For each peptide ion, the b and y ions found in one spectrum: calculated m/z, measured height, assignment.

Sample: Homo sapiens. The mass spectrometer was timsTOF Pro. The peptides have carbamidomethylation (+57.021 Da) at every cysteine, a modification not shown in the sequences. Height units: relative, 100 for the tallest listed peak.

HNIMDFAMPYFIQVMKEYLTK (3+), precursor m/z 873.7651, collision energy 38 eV
m/z = 252.109, int = 42, id = b2;
m/z = 365.193, int = 24, id = b3;
m/z = 496.234, int = 62, id = b4;
m/z = 529.233, int = 25, id = b9++;
m/z = 611.261, int = 53, id = b5;
m/z = 700.386, int = 68, id = y11++;
m/z = 758.329, int = 32, id = b6;
m/z = 781.445, int = 49, id = y6;
m/z = 829.366, int = 48, id = b7;
m/z = 854.405, int = 92, id = b14++;
m/z = 912.486, int = 27, id = y7;
m/z = 960.407, int = 13, id = b8;
m/z = 983.972, int = 100, id = b16++;
m/z = 1005.017, int = 81, id = y16++;
m/z = 1011.554, int = 14, id = y8;
m/z = 1048.494, int = 76, id = b17++;
m/z = 1128.051, int = 14, id = y18++;
m/z = 1130.025, int = 82, id = b18++;
m/z = 1139.613, int = 37, id = y9;
m/z = 1184.593, int = 85, id = y19++;
m/z = 1186.568, int = 29, id = b19++

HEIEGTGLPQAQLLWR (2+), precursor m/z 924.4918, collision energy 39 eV
m/z = 267.109, int = 59, id = b2;
m/z = 361.198, int = 22, id = y2;
m/z = 380.193, int = 49, id = b3;
m/z = 474.282, int = 42, id = y3;
m/z = 509.235, int = 80, id = b4;
m/z = 566.257, int = 43, id = b5;
m/z = 587.366, int = 47, id = y4;
m/z = 667.305, int = 10, id = b6;
m/z = 715.425, int = 37, id = y5;
m/z = 724.326, int = 18, id = b7;
m/z = 786.462, int = 56, id = y6;
m/z = 837.410, int = 45, id = b8;
m/z = 1011.573, int = 100, id = y8;
m/z = 1133.559, int = 10, id = b11;
m/z = 1181.679, int = 9, id = y10;
m/z = 1261.617, int = 9, id = b12;
m/z = 1282.727, int = 58, id = y11;
m/z = 1339.748, int = 37, id = y12;
m/z = 1374.701, int = 23, id = b13;
m/z = 1468.791, int = 19, id = y13;
m/z = 1487.785, int = 24, id = b14;
m/z = 1581.875, int = 9, id = y14;
m/z = 1673.865, int = 28, id = b15

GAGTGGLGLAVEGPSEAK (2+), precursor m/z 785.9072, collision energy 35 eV
m/z = 287.135, int = 16, id = b4;
m/z = 344.156, int = 30, id = b5;
m/z = 347.193, int = 9, id = y3;
m/z = 401.178, int = 5, id = b6;
m/z = 434.225, int = 26, id = y4;
m/z = 514.262, int = 47, id = b7;
m/z = 531.277, int = 42, id = y5;
m/z = 571.283, int = 18, id = b8;
m/z = 588.299, int = 78, id = y6;
m/z = 684.367, int = 27, id = b9;
m/z = 717.341, int = 27, id = y7;
m/z = 755.405, int = 12, id = b10;
m/z = 816.410, int = 46, id = y8;
m/z = 854.473, int = 43, id = b11;
m/z = 887.447, int = 77, id = y9;
m/z = 983.516, int = 30, id = b12;
m/z = 1000.531, int = 48, id = y10;
m/z = 1057.552, int = 100, id = y11;
m/z = 1137.590, int = 4, id = b14;
m/z = 1170.636, int = 29, id = y12;
m/z = 1224.622, int = 6, id = b15;
m/z = 1227.658, int = 21, id = y13;
m/z = 1284.679, int = 50, id = y14;
m/z = 1353.664, int = 17, id = b16;
m/z = 1385.727, int = 4, id = y15;
m/z = 1424.702, int = 12, id = b17;
m/z = 1442.749, int = 10, id = y16

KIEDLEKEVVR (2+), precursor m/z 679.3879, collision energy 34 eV
m/z = 371.229, int = 100, id = b3;
m/z = 373.256, int = 19, id = y3;
m/z = 486.256, int = 40, id = b4;
m/z = 630.393, int = 58, id = y5;
m/z = 728.383, int = 70, id = b6;
m/z = 759.436, int = 33, id = y6;
m/z = 872.520, int = 37, id = y7;
m/z = 987.547, int = 54, id = y8;
m/z = 1116.589, int = 75, id = y9;
m/z = 1229.674, int = 77, id = y10

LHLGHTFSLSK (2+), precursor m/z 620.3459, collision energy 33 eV
m/z = 251.150, int = 80, id = b2;
m/z = 364.234, int = 87, id = b3;
m/z = 434.261, int = 50, id = y4;
m/z = 558.315, int = 100, id = b5;
m/z = 581.329, int = 15, id = y5;
m/z = 682.377, int = 48, id = y6;
m/z = 806.431, int = 68, id = b7;
m/z = 819.436, int = 48, id = y7;
m/z = 876.457, int = 73, id = y8;
m/z = 893.463, int = 45, id = b8;
m/z = 989.541, int = 87, id = y9;
m/z = 1006.547, int = 82, id = b9

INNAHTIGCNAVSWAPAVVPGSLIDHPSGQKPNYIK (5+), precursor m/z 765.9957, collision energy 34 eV
m/z = 228.134, int = 28, id = b2;
m/z = 413.214, int = 7, id = b4;
m/z = 537.303, int = 6, id = y4;
m/z = 548.254, int = 33, id = b10++;
m/z = 550.273, int = 33, id = b5;
m/z = 566.311, int = 28, id = y10++;
m/z = 583.772, int = 53, id = b11++;
m/z = 633.306, int = 40, id = b12++;
m/z = 634.356, int = 8, id = y5;
m/z = 634.841, int = 12, id = y11++;
m/z = 651.321, int = 34, id = b6;
m/z = 676.822, int = 12, id = b13++;
m/z = 692.354, int = 32, id = y12++;
m/z = 748.896, int = 36, id = y13++;
m/z = 764.405, int = 20, id = b7;
m/z = 769.862, int = 39, id = b14++;
m/z = 805.381, int = 34, id = b15++;
m/z = 821.426, int = 26, id = b8;
m/z = 848.954, int = 25, id = y15++;
m/z = 925.992, int = 100, id = y17++;
m/z = 947.531, int = 22, id = y8;
m/z = 975.526, int = 15, id = y18++;
m/z = 981.457, int = 26, id = b9;
m/z = 1025.060, int = 29, id = y19++;
m/z = 1065.531, int = 22, id = b21++;
m/z = 1095.500, int = 6, id = b10;
m/z = 1109.105, int = 15, id = y21++;
m/z = 1131.616, int = 36, id = y10;
m/z = 1144.624, int = 20, id = y22++;
m/z = 1166.537, int = 6, id = b11;
m/z = 1265.606, int = 6, id = b12;
m/z = 1268.675, int = 16, id = y11;
m/z = 1609.754, int = 6, id = b15

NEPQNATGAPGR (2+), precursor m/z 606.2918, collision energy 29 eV
m/z = 244.093, int = 62, id = b2;
m/z = 329.193, int = 48, id = y3;
m/z = 400.230, int = 45, id = y4;
m/z = 457.252, int = 44, id = y5;
m/z = 469.204, int = 38, id = b4;
m/z = 558.299, int = 100, id = y6;
m/z = 629.337, int = 32, id = y7;
m/z = 654.284, int = 21, id = b6;
m/z = 743.379, int = 65, id = y8;
m/z = 755.332, int = 25, id = b7;
m/z = 871.438, int = 44, id = y9;
m/z = 883.390, int = 22, id = b9;
m/z = 968.491, int = 78, id = y10

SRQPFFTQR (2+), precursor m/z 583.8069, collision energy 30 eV
m/z = 244.140, int = 70, id = b2;
m/z = 372.199, int = 81, id = b3;
m/z = 404.225, int = 36, id = y3;
m/z = 551.294, int = 13, id = y4;
m/z = 616.320, int = 18, id = b5;
m/z = 698.362, int = 93, id = y5;
m/z = 763.389, int = 60, id = b6;
m/z = 795.415, int = 82, id = y6;
m/z = 923.473, int = 100, id = y7;
m/z = 992.495, int = 13, id = b8

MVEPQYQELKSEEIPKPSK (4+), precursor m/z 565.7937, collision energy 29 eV
m/z = 331.198, int = 100, id = y3;
m/z = 335.218, int = 31, id = y6++;
m/z = 360.159, int = 52, id = b3;
m/z = 459.293, int = 37, id = y4;
m/z = 464.261, int = 13, id = y8++;
m/z = 556.345, int = 91, id = y5;
m/z = 571.824, int = 55, id = y10++;
m/z = 628.366, int = 73, id = y11++;
m/z = 669.429, int = 22, id = y6;
m/z = 692.888, int = 41, id = y12++;
m/z = 798.472, int = 38, id = y7;
m/z = 838.449, int = 41, id = y14++;
m/z = 902.478, int = 58, id = y15++;
m/z = 927.515, int = 9, id = y8;
m/z = 951.004, int = 78, id = y16++;
m/z = 1142.642, int = 39, id = y10

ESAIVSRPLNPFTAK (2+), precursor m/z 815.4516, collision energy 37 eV
m/z = 288.119, int = 68, id = b3;
m/z = 563.319, int = 100, id = y5;
m/z = 587.304, int = 61, id = b6;
m/z = 743.405, int = 14, id = b7;
m/z = 887.499, int = 76, id = y8;
m/z = 953.541, int = 56, id = b9;
m/z = 1067.584, int = 52, id = b10;
m/z = 1311.706, int = 16, id = b12;
m/z = 1412.753, int = 18, id = b13;
m/z = 1483.790, int = 59, id = b14